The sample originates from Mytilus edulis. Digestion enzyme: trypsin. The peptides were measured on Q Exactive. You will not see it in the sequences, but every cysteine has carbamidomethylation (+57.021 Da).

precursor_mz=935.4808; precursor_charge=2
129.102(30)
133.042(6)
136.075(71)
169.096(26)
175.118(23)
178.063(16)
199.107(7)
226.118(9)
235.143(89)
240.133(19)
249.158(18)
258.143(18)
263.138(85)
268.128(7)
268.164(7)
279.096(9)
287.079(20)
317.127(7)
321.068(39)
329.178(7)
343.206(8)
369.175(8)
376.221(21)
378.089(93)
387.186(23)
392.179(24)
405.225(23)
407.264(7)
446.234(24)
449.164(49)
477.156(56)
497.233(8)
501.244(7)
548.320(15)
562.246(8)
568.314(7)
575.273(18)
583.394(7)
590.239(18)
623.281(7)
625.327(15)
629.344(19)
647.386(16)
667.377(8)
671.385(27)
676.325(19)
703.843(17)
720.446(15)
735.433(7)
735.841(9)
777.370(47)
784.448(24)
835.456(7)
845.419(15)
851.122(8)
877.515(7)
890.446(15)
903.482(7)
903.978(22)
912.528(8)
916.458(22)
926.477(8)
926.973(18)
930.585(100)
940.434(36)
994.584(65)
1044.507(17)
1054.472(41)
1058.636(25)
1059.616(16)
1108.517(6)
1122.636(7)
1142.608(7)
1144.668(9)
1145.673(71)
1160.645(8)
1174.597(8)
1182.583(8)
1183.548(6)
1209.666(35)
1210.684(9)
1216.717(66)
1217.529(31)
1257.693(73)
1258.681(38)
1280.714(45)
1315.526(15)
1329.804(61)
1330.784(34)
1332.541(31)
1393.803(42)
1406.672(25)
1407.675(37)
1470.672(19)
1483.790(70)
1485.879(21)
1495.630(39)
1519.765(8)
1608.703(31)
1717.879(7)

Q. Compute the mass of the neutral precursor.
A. Taking the proton mass 1.00728 off the m/z and then multiplying by 2 gives 1868.947 Da.

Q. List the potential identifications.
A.
* CCGVLASQPLHVIM(ox)IR	firm

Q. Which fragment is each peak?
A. 930.585 = y8-CH4SO | 378.089 = b3 | 1145.673 = y10-CH4SO | 1216.717 = y11-CH4SO | 994.584 = y8 | 477.156 = b4 | 449.164 = a4 | 1280.714 = y11 | 1393.803 = y12 | 321.068 = b2 | 1209.666 = y10 | 1058.636 = y9-CH4SO | 784.448 = y6 | 175.118 = y1 | 1485.879 = y14-CH4SO | 926.973 = p-NH3^2 | 590.239 = b5 | 647.386 = y5 | 720.446 = y6-CH4SO | 548.320 = y4 | 562.246 = a5 | 926.477 = p-H2O^2 | 1122.636 = y9 | 583.394 = y5-CH4SO | 903.482 = p-CH4SO^2 | 317.127 = int. CGV | 133.042 = a1